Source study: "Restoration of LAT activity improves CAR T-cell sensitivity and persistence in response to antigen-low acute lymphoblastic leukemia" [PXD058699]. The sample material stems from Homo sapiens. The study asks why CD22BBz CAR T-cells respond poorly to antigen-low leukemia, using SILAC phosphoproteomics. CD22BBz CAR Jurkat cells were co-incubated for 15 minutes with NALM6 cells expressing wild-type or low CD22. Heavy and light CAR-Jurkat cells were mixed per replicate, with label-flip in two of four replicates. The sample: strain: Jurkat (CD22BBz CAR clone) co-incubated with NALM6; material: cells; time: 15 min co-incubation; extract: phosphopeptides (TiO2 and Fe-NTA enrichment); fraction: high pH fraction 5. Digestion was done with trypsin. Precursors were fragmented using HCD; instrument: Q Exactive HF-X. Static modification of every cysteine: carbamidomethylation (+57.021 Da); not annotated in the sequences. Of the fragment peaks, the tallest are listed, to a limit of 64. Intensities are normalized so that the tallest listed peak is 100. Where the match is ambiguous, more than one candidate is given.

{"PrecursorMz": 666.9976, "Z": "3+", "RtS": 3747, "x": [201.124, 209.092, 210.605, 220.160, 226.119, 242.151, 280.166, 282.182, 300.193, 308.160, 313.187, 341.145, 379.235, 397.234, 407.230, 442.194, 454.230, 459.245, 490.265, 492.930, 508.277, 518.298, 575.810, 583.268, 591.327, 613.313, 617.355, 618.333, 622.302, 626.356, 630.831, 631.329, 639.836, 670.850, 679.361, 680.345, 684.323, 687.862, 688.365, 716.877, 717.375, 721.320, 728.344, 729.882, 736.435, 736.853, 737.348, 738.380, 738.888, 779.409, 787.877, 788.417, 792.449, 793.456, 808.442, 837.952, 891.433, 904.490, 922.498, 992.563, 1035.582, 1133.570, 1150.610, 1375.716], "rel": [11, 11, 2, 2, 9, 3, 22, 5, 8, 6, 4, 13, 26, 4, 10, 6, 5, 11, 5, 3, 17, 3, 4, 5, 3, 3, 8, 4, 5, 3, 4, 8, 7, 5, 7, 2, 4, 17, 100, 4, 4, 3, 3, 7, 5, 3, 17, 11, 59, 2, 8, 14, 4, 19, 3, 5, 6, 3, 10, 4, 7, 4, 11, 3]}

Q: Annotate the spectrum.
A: 680.35 (y5) | 737.35 (y6) | 891.43 (y8) | 1133.57 (y10) | 787.88 (y14^2) | 220.16 (y2-H3PO4) | 736.44 (y7-H3PO4) | 793.46 (y8-H3PO4) | 397.23 (y8-H3PO4^2) | 922.50 (y9-H3PO4) | 1035.58 (y10-H3PO4) | 518.30 (y10-H3PO4^2) | 1150.61 (y11-H3PO4) | 575.81 (y11-H3PO4^2) | 639.84 (y12-H3PO4^2) | 1375.72 (y13-H3PO4) | 688.37 (y13-H3PO4^2) | 728.34 (y13-H2O^2) | 738.89 (y14-H3PO4^2) | 788.42 (y15-H3PO4^2) | 837.95 (y16-H3PO4^2) | 209.09 (b2-H2O) | 308.16 (b3-H2O) | 407.23 (b4-H2O) | 508.28 (b5-H2O) | 201.12 (int. VT) | 226.12 (int. PQ) | 282.18 (int. VVT-H2O) | 300.19 (int. VVT) | 341.15 (int. PQD) | 442.19 (int. TPQD) | 454.23 (int. PQDL)

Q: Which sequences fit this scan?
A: EPVVTPQDLEGPGR[Label:13C(6)]AES[Phospho]K[Label:2H(4)] - 0.99

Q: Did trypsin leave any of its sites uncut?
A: No.

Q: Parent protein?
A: Microtubule-associated protein 1S (MAP1S, Q66K74), residues 456 to 473.

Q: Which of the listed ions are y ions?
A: y5, y6, y8, y10 and y14.

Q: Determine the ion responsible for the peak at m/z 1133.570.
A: You are looking at y10 at m/z 1133.570, which corresponds to the last 10 residues (LEGPGRAESK), charge 1+.